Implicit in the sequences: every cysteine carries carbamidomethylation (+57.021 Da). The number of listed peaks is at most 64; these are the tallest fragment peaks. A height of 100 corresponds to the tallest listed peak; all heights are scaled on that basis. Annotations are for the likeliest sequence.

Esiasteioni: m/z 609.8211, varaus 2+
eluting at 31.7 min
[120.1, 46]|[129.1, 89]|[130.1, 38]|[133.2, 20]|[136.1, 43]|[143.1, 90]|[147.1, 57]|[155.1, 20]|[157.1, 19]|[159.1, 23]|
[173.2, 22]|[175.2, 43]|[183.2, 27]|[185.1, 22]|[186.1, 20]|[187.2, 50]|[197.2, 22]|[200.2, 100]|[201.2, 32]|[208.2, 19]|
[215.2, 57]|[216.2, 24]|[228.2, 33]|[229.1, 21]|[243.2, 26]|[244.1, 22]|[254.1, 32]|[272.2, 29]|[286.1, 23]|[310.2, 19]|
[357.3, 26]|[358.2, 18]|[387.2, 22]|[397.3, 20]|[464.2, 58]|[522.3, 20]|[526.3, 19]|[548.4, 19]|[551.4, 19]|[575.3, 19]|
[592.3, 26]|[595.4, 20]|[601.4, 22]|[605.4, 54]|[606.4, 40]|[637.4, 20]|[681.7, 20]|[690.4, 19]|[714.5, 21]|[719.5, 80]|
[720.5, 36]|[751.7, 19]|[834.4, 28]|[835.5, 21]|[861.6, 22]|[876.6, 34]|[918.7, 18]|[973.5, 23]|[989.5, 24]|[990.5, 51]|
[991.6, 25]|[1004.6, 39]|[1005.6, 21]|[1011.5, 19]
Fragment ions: 147.1 [y1]; 310.2 [y2]; 464.2 [y4]; 551.4 [y5]; 719.5 [y7]; 834.4 [y8]; 1004.6 [y10]; 215.2 [b2]; 272.2 [b3]; 129.1 [y1-H2O]; 197.2 [b2-H2O]; 254.1 [b3-H2O]; 187.2 [a2]; 357.3 [a4]; 136.1 [Y immonium]; 720.5 [y7 M+1]; 1005.6 [y10 M+1]
What it could be:
  ITGLDPASPGYK | 99%
Share of listed intensity explained: 35%
Stretches of unproven order: I1-T2, P6-A7, P9-G10

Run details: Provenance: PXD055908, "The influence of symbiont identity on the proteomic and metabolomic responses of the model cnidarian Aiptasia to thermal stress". The sample was sourced from Exaiptasia diaphana. Conditions of this sample: material: host tissue fraction (symbionts removed). Peptides were produced with trypsin as the protease. Data were collected with HCD fragmentation on Orbitrap Fusion Lumos. Low-resolution MS/MS; allow 0.5 m/z on fragment masses.